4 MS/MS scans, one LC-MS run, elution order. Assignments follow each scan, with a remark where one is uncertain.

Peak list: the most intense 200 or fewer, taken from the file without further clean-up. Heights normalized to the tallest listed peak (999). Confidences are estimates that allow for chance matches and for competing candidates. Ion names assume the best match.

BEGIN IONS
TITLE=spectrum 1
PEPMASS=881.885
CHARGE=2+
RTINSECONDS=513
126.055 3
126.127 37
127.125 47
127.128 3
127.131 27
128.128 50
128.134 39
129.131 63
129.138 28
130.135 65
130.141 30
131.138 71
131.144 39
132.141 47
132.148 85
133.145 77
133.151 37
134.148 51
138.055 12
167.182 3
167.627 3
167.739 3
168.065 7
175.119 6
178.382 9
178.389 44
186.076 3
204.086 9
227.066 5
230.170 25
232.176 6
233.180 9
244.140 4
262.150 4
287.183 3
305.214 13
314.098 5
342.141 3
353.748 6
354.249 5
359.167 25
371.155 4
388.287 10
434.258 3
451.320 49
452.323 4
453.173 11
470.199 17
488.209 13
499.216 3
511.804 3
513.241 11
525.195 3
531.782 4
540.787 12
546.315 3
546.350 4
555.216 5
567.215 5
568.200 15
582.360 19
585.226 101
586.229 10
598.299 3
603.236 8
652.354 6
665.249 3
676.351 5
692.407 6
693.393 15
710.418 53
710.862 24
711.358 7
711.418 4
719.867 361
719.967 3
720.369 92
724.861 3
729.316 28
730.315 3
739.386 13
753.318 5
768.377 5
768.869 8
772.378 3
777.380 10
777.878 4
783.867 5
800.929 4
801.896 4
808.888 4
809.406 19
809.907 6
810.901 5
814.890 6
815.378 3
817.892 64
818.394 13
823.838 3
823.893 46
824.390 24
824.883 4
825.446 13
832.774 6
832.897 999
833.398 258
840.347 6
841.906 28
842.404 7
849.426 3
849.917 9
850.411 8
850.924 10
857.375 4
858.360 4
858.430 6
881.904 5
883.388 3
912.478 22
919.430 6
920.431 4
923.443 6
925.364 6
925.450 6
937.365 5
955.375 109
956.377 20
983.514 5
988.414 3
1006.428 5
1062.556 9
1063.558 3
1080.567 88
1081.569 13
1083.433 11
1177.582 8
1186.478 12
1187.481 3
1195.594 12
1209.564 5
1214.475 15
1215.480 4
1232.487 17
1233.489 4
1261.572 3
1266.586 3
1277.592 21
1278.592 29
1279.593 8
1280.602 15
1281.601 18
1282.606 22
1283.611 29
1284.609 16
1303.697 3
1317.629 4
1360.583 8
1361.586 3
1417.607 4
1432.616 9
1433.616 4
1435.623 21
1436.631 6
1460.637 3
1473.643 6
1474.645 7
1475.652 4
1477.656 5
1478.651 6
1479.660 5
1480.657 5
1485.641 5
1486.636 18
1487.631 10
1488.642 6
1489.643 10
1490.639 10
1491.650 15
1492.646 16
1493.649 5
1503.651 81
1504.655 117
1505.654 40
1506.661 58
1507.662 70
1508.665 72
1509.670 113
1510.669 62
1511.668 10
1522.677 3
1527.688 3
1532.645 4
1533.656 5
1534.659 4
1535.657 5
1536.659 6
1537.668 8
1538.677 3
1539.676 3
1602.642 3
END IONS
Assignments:
ion	m/z
reporter	126.127
reporter	127.125
reporter	127.128
reporter	127.131
reporter	128.128
reporter	128.134
reporter	129.131
reporter	129.138
reporter	130.135
reporter	130.141
reporter	131.138
reporter	131.144
reporter	132.141
reporter	132.148
reporter	133.145
reporter	133.151
reporter	134.148
b2-H3PO4	227.066
internal SR	244.140
intact tag	305.214
b3-H3PO4	314.098
internal DSR	359.167
internal DPAS	371.155
y1	451.320
y1 M+1	452.323
b4-H3PO4	470.199
internal PASDQ	499.216
y7-H2O^2+	531.782
y7^2+	540.787
y2	582.360
b5-H3PO4	585.226
b5-H3PO4 M+1	586.229
y8^2+	598.299
y9^2+	676.351
y3-H2O	692.407
y3-NH3	693.393
y3	710.418
y10-H2O^2+	710.862
y10-H2O^2+ M+1	711.358
y3 M+1	711.418
y10^2+	719.867
y10^2+ M+1	720.369
b7-H3PO4	753.318
y11-H2O^2+	768.377
y11-NH3^2+	768.869
y11^2+	777.380
y11^2+ M+1	777.878
y4	825.446
precursor-H3PO4^2+	832.897
precursor-H3PO4^2+ M+1	833.398
b8-H3PO4	840.347
y5	912.478
b9-H3PO4	955.375
b9-H3PO4 M+1	956.377
y6	983.514
y7-H2O	1062.556
y7-H2O M+1	1063.558
y7	1080.567
y7 M+1	1081.569
b10-H3PO4	1083.433
y8-H2O	1177.582
y8	1195.594
b11-H3PO4	1214.475
b11-H3PO4 M+1	1215.480
Match: (ac)-S(ph)DSRDPASDQMK(tmtpro)
Confidence: possible
Competing matches: (ac)-SDS(ph)RDPASDQMK(tmtpro), possible
The doubt is over which residue is modified.
Species: Mus musculus | Observed mass: 1761.755 Da

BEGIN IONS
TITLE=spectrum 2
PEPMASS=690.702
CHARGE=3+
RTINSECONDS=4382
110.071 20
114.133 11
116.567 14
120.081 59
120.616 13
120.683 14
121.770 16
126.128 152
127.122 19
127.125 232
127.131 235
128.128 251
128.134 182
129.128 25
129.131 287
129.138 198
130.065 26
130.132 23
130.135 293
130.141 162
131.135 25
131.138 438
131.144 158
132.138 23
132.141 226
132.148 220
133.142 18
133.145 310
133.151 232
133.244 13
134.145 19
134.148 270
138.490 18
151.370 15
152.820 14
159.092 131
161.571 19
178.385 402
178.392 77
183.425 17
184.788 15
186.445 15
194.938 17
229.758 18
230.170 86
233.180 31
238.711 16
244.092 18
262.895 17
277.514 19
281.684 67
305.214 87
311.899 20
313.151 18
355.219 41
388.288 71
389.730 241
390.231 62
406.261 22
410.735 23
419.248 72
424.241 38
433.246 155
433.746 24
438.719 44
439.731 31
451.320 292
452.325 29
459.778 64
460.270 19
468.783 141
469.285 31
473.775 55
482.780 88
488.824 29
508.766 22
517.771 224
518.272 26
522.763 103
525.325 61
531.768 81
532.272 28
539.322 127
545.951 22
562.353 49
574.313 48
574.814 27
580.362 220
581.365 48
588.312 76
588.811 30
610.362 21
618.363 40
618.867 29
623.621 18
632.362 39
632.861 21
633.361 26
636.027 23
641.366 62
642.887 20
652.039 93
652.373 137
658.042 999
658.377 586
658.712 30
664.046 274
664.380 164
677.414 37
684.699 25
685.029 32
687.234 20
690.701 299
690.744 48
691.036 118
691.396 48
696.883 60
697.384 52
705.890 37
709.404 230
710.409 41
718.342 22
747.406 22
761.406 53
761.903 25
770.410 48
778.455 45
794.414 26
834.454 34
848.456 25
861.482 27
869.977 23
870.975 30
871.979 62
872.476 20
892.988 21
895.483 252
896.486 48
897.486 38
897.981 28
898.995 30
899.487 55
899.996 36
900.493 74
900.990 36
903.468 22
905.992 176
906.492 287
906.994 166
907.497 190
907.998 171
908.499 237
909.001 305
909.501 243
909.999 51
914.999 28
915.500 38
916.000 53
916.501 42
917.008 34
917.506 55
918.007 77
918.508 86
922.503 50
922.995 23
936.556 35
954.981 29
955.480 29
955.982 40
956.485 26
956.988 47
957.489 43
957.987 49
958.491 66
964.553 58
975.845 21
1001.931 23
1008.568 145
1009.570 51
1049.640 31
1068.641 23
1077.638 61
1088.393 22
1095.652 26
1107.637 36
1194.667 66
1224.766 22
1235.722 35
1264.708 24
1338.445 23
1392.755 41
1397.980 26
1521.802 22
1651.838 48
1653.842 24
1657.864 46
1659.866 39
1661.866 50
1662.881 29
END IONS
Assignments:
ion	m/z
Imm-F	120.081
reporter	126.128
reporter	127.122
reporter	127.125
reporter	127.131
reporter	128.128
reporter	128.134
reporter	129.128
reporter	129.131
reporter	129.138
reporter	130.132
reporter	130.135
reporter	130.141
reporter	131.135
reporter	131.138
reporter	131.144
reporter	132.138
reporter	132.141
reporter	132.148
reporter	133.142
reporter	133.145
reporter	133.151
reporter	134.145
reporter	134.148
Imm-W	159.092
b2^2+	281.684
intact tag	305.214
b3^2+	355.219
b4-H3PO4^2+	389.730
b4-H3PO4^2+ M+1	390.231
b1	406.261
b5-H3PO4^2+	433.246
b5-H3PO4^2+ M+1	433.746
b4^2+	438.719
y4-NH3^2+	439.731
y1	451.320
y1 M+1	452.325
b6-H3PO4^2+	482.780
b6-H2O^2+	522.763
b6^2+	531.768
b6^2+ M+1	532.272
b7-H3PO4^2+	539.322
y2-H2O	562.353
y2	580.362
y2 M+1	581.365
b7^2+	588.312
b7^2+ M+1	588.811
b8-H3PO4^2+	632.362
b8-H3PO4^2+ M+1	632.861
b8-H3PO4^2+ M+2	633.361
precursor-H3PO4^3+	658.042
precursor-H3PO4^3+ M+1	658.377
precursor-H3PO4^3+ M+2	658.712
precursor-H2O^3+	684.699
precursor-H2O^3+ M+1	685.029
precursor^3+	690.701
precursor^3+ M+1	691.036
y3-H2O	691.396
b9-H3PO4^2+	696.883
b9-H3PO4^2+ M+1	697.384
b10-H3PO4^2+	761.406
b10-H3PO4^2+ M+1	761.903
b4-H3PO4	778.455
y4	895.483
y4 M+1	896.486
y4 M+2	897.486
b6-H3PO4	964.553
y5	1008.568
y5 M+1	1009.570
b7-H3PO4	1077.638
y6	1107.637
y7	1194.667
b9-H3PO4	1392.755
b10-H3PO4	1521.802
Match: (tmtpro)-TRFS(ph)SVLWEEK(tmtpro)
Confidence: probable
Competing matches: none
Species: Mus musculus | Observed mass: 2069.084 Da

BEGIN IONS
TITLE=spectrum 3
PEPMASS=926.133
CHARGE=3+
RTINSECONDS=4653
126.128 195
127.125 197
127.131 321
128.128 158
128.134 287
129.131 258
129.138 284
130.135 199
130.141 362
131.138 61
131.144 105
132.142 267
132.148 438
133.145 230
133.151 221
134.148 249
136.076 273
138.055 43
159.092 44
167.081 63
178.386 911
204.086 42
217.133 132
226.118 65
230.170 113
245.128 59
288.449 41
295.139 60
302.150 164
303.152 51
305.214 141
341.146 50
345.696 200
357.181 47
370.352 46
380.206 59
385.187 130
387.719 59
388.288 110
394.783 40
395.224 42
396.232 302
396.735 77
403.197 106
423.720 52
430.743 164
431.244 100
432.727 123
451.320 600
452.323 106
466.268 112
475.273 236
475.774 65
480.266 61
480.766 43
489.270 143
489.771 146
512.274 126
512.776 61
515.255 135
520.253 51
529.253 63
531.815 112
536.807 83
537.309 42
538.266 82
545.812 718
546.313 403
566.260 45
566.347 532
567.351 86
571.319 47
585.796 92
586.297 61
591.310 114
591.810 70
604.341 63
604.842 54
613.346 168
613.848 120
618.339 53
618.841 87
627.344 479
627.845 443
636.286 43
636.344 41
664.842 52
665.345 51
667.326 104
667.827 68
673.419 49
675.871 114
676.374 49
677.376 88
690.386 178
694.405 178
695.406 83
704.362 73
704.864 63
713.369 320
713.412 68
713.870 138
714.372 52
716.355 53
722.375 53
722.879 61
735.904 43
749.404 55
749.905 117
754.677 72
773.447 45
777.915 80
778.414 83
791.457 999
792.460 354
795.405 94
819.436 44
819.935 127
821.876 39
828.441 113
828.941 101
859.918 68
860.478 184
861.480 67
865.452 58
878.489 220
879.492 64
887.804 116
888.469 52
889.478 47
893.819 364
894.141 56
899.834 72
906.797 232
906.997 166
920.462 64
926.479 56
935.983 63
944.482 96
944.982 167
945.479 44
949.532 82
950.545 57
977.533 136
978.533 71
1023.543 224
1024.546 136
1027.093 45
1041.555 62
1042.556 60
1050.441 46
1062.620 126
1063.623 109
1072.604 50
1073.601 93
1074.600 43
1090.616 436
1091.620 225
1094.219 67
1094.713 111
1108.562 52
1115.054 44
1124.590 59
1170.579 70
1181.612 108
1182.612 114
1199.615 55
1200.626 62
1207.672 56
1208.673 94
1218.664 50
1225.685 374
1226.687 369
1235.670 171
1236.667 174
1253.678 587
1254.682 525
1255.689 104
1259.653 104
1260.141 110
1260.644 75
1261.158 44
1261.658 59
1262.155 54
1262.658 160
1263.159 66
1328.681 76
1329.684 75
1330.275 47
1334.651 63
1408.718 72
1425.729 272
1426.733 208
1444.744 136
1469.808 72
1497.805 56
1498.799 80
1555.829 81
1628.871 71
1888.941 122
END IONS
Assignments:
ion	m/z
reporter	126.128
reporter	127.125
reporter	127.131
reporter	128.128
reporter	128.134
reporter	129.131
reporter	129.138
reporter	130.135
reporter	130.141
reporter	131.138
reporter	131.144
reporter	132.142
reporter	132.148
reporter	133.145
reporter	133.151
reporter	134.148
Imm-Y	136.076
internal PF-CO	217.133
internal PQ	226.118
internal PF	245.128
internal PFG	302.150
internal PFG M+1	303.152
intact tag	305.214
internal PQD	341.146
b3^2+	345.696
b4-H2O^2+	380.206
y4-NH3^2+	387.719
y4^2+	396.232
y4^2+ M+1	396.735
internal PFGT	403.197
b5-H2O^2+	423.720
y5-H3PO4^2+	430.743
y5-H3PO4^2+ M+1	431.244
b5^2+	432.727
y1	451.320
y1 M+1	452.323
b6-H2O^2+	480.266
b6-H2O^2+ M+1	480.766
b6^2+	489.270
b6^2+ M+1	489.771
y6-H3PO4^2+	512.274
y6-H3PO4^2+ M+1	512.776
b7-H2O^2+	536.807
b7-H2O^2+ M+1	537.309
b7^2+	545.812
b7^2+ M+1	546.313
internal PFGTY	566.260
y2	566.347
y2 M+1	567.351
y8-H3PO4^2+	591.310
y8-H3PO4^2+ M+1	591.810
b8-H2O^2+	618.339
b8^2+	627.344
b8^2+ M+1	627.845
y9-H3PO4^2+	664.842
y9-H3PO4^2+ M+1	665.345
b9^2+	675.871
b9^2+ M+1	676.374
y3-NH3	677.376
b3	690.386
y3	694.405
y3 M+1	695.406
y10-H3PO4^2+	713.369
y10-H3PO4^2+ M+1	713.870
y10-H3PO4^2+ M+2	714.372
b10^2+	749.404
y4-H2O	773.447
b11^2+	777.915
b11^2+ M+1	778.414
y4	791.457
y4 M+1	792.460
b12-H2O^2+	819.436
b12^2+	828.441
b12^2+ M+1	828.941
y5-H3PO4	860.478
y5-H3PO4 M+1	861.480
precursor-NH3^3+	920.462
b14-H3PO4^2+	944.482
b14-H3PO4^2+ M+1	944.982
b14-H3PO4^2+ M+2	945.479
a6	949.532
a6 M+1	950.545
b6	977.533
b6 M+1	978.533
y6-H3PO4	1023.543
y6-H3PO4 M+1	1024.546
a7	1062.620
a7 M+1	1063.623
b7-H2O	1072.604
b7	1090.616
b7 M+1	1091.620
y7-H3PO4	1124.590
y8-H3PO4	1181.612
y8-H3PO4 M+1	1182.612
a8	1225.685
a8 M+1	1226.687
b8-H2O	1235.670
b8-H2O M+1	1236.667
b8	1253.678
b8 M+1	1254.682
b8 M+2	1255.689
y9-H3PO4	1328.681
y9-H3PO4 M+1	1329.684
y10-H3PO4	1425.729
y10-H3PO4 M+1	1426.733
a10	1469.808
b10	1497.805
b10 M+1	1498.799
Match: (tmtpro)-RNDSSILYPFGTYS(ph)PQDK(tmtpro)
Confidence: probable
Competing matches: none
Species: Mus musculus | Observed mass: 2775.377 Da

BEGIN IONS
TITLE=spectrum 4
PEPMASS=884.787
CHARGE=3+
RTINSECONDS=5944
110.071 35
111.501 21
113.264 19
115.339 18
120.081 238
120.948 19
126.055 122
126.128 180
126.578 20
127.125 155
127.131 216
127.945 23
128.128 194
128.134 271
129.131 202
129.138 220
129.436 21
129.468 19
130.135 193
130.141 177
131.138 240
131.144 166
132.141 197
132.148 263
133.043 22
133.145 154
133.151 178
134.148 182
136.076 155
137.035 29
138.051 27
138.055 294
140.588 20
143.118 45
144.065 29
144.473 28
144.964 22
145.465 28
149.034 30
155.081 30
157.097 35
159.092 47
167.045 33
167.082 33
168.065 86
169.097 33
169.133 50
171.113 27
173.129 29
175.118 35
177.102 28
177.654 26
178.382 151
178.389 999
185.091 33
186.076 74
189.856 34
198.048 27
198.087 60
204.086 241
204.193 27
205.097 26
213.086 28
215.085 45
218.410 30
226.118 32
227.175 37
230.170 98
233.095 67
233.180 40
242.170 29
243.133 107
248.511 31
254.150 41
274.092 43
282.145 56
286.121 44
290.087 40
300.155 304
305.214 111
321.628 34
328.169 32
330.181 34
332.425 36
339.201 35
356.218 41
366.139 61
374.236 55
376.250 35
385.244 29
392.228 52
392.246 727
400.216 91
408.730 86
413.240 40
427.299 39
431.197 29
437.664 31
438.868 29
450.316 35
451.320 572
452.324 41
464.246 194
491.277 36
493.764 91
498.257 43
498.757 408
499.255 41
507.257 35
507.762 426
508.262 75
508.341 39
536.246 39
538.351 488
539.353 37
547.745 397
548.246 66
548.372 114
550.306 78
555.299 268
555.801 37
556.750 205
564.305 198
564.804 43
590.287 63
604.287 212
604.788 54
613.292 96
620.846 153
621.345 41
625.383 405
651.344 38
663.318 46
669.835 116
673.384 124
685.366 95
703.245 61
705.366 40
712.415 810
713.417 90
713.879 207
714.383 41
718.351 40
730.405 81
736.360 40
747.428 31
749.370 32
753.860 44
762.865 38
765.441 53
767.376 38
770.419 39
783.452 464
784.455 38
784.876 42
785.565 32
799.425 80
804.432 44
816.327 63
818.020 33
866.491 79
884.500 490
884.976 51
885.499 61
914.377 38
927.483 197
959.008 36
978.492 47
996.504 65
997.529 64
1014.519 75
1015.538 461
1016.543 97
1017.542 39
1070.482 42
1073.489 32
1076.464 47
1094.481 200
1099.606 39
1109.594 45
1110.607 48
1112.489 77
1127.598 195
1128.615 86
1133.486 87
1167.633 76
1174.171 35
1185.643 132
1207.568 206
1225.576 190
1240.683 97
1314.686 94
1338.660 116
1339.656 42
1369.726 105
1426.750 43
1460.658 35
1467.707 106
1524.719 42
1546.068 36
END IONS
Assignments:
ion	m/z
reporter	126.128
reporter	127.125
reporter	127.131
reporter	128.128
reporter	128.134
reporter	129.131
reporter	129.138
reporter	130.135
reporter	130.141
reporter	131.138
reporter	131.144
reporter	132.141
reporter	132.148
reporter	133.145
reporter	133.151
reporter	134.148
internal GI-CO	143.118
internal PS-CO	157.097
internal PS-H2O	167.082
internal GI	171.113
internal PS	185.091
internal MT-CO	205.097
internal MT-H2O	215.085
internal LL	227.175
internal MT	233.095
internal LE	243.133
internal PPS	282.145
internal LEG	300.155
intact tag	305.214
internal LLE	356.218
y5^2+	392.228
b1	392.246
internal LLEG	413.240
internal EGIM	431.197
y1	451.320
y1 M+1	452.324
y2	538.351
y2 M+1	539.353
y3	625.383
b4	673.384
y4	712.415
y4 M+1	713.417
b5	730.405
y5-H2O	765.441
y5	783.452
y5 M+1	784.455
b6-H3PO4	799.425
y6-H2O	866.491
b7-H3PO4	927.483
y7-H2O	997.529
b8-H3PO4	1014.519
y7	1015.538
y7 M+1	1016.543
y7 M+2	1017.542
b8-H2O	1094.481
y8-H2O	1110.607
b8	1112.489
b9-H3PO4	1127.598
b9-H3PO4 M+1	1128.615
y9-H2O	1167.633
y9	1185.643
b9-H2O	1207.568
b9	1225.576
b10-H3PO4	1240.683
y10	1314.686
b10	1338.660
b10 M+1	1339.656
b11-H3PO4	1369.726
b12-H3PO4	1426.750
b11	1467.707
b12	1524.719
Match: (tmtpro)-SPPSGS(ph)QSLLEGIMTASSSK(tmtpro)
Confidence: confident
Competing matches: none
Species: Mus musculus | Observed mass: 2651.339 Da

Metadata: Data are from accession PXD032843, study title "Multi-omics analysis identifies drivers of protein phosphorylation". Sample: Mus musculus. Protease: trypsin. The experiment used HCD for fragmentation.